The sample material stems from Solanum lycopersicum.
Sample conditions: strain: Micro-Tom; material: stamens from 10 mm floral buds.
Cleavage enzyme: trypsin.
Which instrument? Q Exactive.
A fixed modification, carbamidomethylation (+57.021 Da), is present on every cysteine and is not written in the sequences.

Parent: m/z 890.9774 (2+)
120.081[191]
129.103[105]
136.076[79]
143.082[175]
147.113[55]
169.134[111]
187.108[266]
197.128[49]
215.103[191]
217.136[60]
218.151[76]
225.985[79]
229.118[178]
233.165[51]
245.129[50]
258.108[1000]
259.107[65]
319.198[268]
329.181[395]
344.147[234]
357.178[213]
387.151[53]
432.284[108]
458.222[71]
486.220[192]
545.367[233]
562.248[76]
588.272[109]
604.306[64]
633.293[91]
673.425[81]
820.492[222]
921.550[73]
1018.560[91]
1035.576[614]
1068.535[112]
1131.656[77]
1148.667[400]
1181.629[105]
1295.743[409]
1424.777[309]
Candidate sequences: {"AADVEFLNTFQLLTAK": "very strong, 99%"}
Elemental formula: C82H129N19O25 | Calculated mass: 1779.9407 Da | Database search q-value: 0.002 | Protein: Obg-like ATPase 1 (LOC101266277, A0A3Q7EY39) | Location: 208-223 | Order not fixed by the main ion series: none
Assignments: [(147.113, "y1"), (218.151, "y2"), (319.198, "y3"), (432.284, "y4"), (545.367, "y5"), (673.425, "y6"), (820.492, "y7"), (921.550, "y8"), (1035.576, "y9"), (1148.667, "y10"), (1295.743, "y11"), (1424.777, "y12"), (143.082, "b2"), (258.108, "b3"), (357.178, "b4"), (486.220, "b5"), (633.293, "b6"), (129.103, "y1-H2O"), (1018.560, "y9-NH3"), (329.181, "a4"), (458.222, "a5"), (187.108, "internal-DV-CO"), (215.103, "internal-DV"), (229.118, "internal-VE"), (344.147, "internal-DVE"), (120.081, "imm. F")]